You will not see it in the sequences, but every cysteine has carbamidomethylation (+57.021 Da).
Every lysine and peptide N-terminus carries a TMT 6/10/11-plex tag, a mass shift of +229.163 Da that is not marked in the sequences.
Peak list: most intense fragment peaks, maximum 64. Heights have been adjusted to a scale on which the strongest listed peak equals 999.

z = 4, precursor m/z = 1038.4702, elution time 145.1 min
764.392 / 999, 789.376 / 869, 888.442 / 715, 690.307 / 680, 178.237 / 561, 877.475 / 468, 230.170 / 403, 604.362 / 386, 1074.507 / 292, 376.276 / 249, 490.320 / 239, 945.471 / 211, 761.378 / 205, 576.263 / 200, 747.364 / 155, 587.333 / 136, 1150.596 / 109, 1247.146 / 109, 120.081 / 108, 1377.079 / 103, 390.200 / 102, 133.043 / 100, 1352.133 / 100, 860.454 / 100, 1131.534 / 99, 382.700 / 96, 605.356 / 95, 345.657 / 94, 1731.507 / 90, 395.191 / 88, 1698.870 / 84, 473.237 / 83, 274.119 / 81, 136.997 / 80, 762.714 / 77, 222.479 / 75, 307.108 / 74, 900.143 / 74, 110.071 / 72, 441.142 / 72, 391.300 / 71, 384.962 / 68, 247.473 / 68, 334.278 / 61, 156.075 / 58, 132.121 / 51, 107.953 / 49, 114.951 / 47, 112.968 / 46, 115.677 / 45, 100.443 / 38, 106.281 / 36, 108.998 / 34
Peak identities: 376.276 y1, 490.320 y2, 604.362 y3, 764.392 y4, 382.700 y4++, 877.475 y5, 1150.596 y7, 390.200 b1, 576.263 b3, 690.307 b4, 789.376 b5, 888.442 b6, 945.471 b7, 1074.507 b8, 1131.534 b9, 1377.079 b23++, 587.333 y3-NH3, 747.364 y4-NH3, 860.454 y5-NH3, 761.378 a5, 274.119 internal CI, 110.071 imm. H, 120.081 imm. F, 133.043 imm. C(cam), 230.170 whole tag
Proposed peptide: CGENVVGEGTGCTAMDQVFHVDCFTCIICNNK, 90%
PTMs: only the fixed ones | Molecular formula: C166[13C]8H274N46[15N]2O57S6 | Calculated mass: 4149.8551 Da | Mass error: -0.8 ppm | Explained intensity: 75% | Backbone bonds with an ion: 15 of 31 | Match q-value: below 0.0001 | Protein: LIM zinc-binding domain-containing protein (LPP, A0ABI8AAJ6) | Neutral mass: 4149.852 Da

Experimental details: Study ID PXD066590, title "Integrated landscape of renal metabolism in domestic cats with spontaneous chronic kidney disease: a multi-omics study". organism=Felis catus. Experimental condition: material: kidney medulla. Cleaved with trypsin. Mass spectrometer: Orbitrap Fusion Lumos.